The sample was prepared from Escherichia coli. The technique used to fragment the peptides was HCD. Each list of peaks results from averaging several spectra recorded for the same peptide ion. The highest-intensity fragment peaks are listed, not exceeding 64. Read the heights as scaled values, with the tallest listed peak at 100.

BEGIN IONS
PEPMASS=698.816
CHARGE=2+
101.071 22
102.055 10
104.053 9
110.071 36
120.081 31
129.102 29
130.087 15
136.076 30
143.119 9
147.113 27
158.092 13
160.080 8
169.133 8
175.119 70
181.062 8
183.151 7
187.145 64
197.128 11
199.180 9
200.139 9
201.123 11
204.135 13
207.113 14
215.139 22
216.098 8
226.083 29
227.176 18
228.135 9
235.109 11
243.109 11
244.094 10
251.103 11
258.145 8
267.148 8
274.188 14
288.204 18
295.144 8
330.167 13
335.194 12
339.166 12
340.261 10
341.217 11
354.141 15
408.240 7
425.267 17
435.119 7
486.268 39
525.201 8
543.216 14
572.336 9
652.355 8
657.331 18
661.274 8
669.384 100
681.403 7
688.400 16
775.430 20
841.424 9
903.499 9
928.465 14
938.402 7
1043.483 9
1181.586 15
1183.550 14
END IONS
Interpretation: Q[Gln->pyro-Glu]NQDSGDPFHIR [99%]
Formula: C59H85N19O21
Calculated mass: 1395.6167 Da
Share of listed intensity explained: 38%
Cleavages seen: 9 of 11
Source protein: L-fucose operon activator (fucR, P0ACK8)
Taxon: Escherichia coli
Residues the ladder does not order: Q1-N2, G6-D7
Annotation: imm Q (101.07), imm H (110.07), imm F (120.08), y1-NH3 (158.09), y1 (175.12), b2 (226.08), y2 (288.20), b3 (354.14), y3-NH3 (408.24), y3 (425.27), y4 (572.34), y5-NH3 (652.36), y5 (669.38), y7 (841.42), y8 (928.47), y9 (1043.48)